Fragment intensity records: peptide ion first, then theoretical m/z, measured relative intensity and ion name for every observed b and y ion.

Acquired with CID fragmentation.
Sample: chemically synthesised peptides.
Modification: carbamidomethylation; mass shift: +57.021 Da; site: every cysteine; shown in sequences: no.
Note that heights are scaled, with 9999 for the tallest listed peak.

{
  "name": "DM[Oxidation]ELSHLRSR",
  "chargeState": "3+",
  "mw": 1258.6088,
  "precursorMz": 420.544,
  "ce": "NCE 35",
  "peaks": [
  {"productMz": 175.119, "i": 17, "assignment": "y1"},
  {"productMz": 209.630, "i": 29, "assignment": "y3++"},
  {"productMz": 263.070, "i": 801, "assignment": "b2"},
  {"productMz": 266.172, "i": 136, "assignment": "y4++"},
  {"productMz": 334.701, "i": 405, "assignment": "y5++"},
  {"productMz": 365.147, "i": 24, "assignment": "b6++"},
  {"productMz": 378.217, "i": 1606, "assignment": "y6++"},
  {"productMz": 392.112, "i": 383, "assignment": "b3"},
  {"productMz": 434.759, "i": 3171, "assignment": "y7++"},
  {"productMz": 499.281, "i": 9999, "assignment": "y8++"},
  {"productMz": 499.740, "i": 9999, "assignment": "b8++"},
  {"productMz": 505.196, "i": 151, "assignment": "b4"},
  {"productMz": 531.336, "i": 24, "assignment": "y4"},
  {"productMz": 543.256, "i": 29, "assignment": "b9++"},
  {"productMz": 572.798, "i": 100, "assignment": "y9++"},
  {"productMz": 592.228, "i": 22, "assignment": "b5"},
  {"productMz": 668.395, "i": 2, "assignment": "y5"},
  {"productMz": 729.287, "i": 12, "assignment": "b6"},
  {"productMz": 755.427, "i": 2, "assignment": "y6"},
  {"productMz": 842.371, "i": 5, "assignment": "b7"}
]
}

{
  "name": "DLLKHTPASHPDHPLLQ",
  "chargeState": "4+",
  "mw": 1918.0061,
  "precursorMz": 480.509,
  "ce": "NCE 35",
  "peaks": [
  {"productMz": 147.076, "i": 5019, "assignment": "y1"},
  {"productMz": 203.124, "i": 128, "assignment": "b5+++"},
  {"productMz": 229.118, "i": 1575, "assignment": "b2"},
  {"productMz": 260.160, "i": 8964, "assignment": "y2"},
  {"productMz": 269.157, "i": 203, "assignment": "b7+++"},
  {"productMz": 292.836, "i": 241, "assignment": "b8+++"},
  {"productMz": 304.182, "i": 410, "assignment": "y5++"},
  {"productMz": 342.202, "i": 840, "assignment": "b3"},
  {"productMz": 348.514, "i": 565, "assignment": "y9+++"},
  {"productMz": 354.706, "i": 5102, "assignment": "b6++"},
  {"productMz": 361.695, "i": 1108, "assignment": "y6++"},
  {"productMz": 373.245, "i": 84, "assignment": "y3"},
  {"productMz": 399.884, "i": 849, "assignment": "b11+++"},
  {"productMz": 403.232, "i": 365, "assignment": "b7++"},
  {"productMz": 404.544, "i": 5014, "assignment": "y11+++"},
  {"productMz": 438.226, "i": 3200, "assignment": "y12+++"},
  {"productMz": 438.751, "i": 3200, "assignment": "b8++"},
  {"productMz": 470.297, "i": 5917, "assignment": "y4"},
  {"productMz": 482.267, "i": 175, "assignment": "b9++"},
  {"productMz": 516.264, "i": 3335, "assignment": "b14+++"},
  {"productMz": 522.267, "i": 499, "assignment": "y9++"},
  {"productMz": 526.611, "i": 1083, "assignment": "y14+++"},
  {"productMz": 550.796, "i": 4438, "assignment": "b10++"},
  {"productMz": 564.306, "i": 4904, "assignment": "y15+++"},
  {"productMz": 599.322, "i": 2946, "assignment": "b11++"},
  {"productMz": 606.312, "i": 9999, "assignment": "y11++"},
  {"productMz": 607.356, "i": 4087, "assignment": "y5"},
  {"productMz": 656.836, "i": 1207, "assignment": "y12++"},
  {"productMz": 708.404, "i": 1216, "assignment": "b6"},
  {"productMz": 722.383, "i": 189, "assignment": "y6"},
  {"productMz": 725.365, "i": 6825, "assignment": "y13++"},
  {"productMz": 773.892, "i": 351, "assignment": "b14++"},
  {"productMz": 789.413, "i": 207, "assignment": "y14++"},
  {"productMz": 805.457, "i": 51, "assignment": "b7"},
  {"productMz": 819.436, "i": 397, "assignment": "y7"},
  {"productMz": 830.434, "i": 2624, "assignment": "b15++"},
  {"productMz": 876.494, "i": 58, "assignment": "b8"},
  {"productMz": 956.495, "i": 28, "assignment": "y8"},
  {"productMz": 963.526, "i": 78, "assignment": "b9"},
  {"productMz": 1043.527, "i": 14, "assignment": "y9"},
  {"productMz": 1211.617, "i": 19, "assignment": "y11"},
  {"productMz": 1312.664, "i": 24, "assignment": "y12"}
]
}

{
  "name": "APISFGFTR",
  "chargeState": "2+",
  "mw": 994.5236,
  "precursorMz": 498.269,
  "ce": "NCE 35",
  "peaks": [
  {"productMz": 169.097, "i": 1263, "assignment": "b2"},
  {"productMz": 175.119, "i": 161, "assignment": "y1"},
  {"productMz": 276.167, "i": 373, "assignment": "y2"},
  {"productMz": 282.181, "i": 1297, "assignment": "b3"},
  {"productMz": 314.166, "i": 133, "assignment": "y5++"},
  {"productMz": 369.213, "i": 1131, "assignment": "b4"},
  {"productMz": 414.224, "i": 1033, "assignment": "y7++"},
  {"productMz": 423.235, "i": 733, "assignment": "y3"},
  {"productMz": 462.751, "i": 9975, "assignment": "y8++"},
  {"productMz": 480.257, "i": 4819, "assignment": "y4"},
  {"productMz": 516.282, "i": 508, "assignment": "b5"},
  {"productMz": 573.303, "i": 260, "assignment": "b6"},
  {"productMz": 627.325, "i": 4348, "assignment": "y5"},
  {"productMz": 714.357, "i": 9999, "assignment": "y6"},
  {"productMz": 720.372, "i": 167, "assignment": "b7"},
  {"productMz": 821.419, "i": 120, "assignment": "b8"},
  {"productMz": 827.441, "i": 3725, "assignment": "y7"},
  {"productMz": 924.494, "i": 92, "assignment": "y8"}
]
}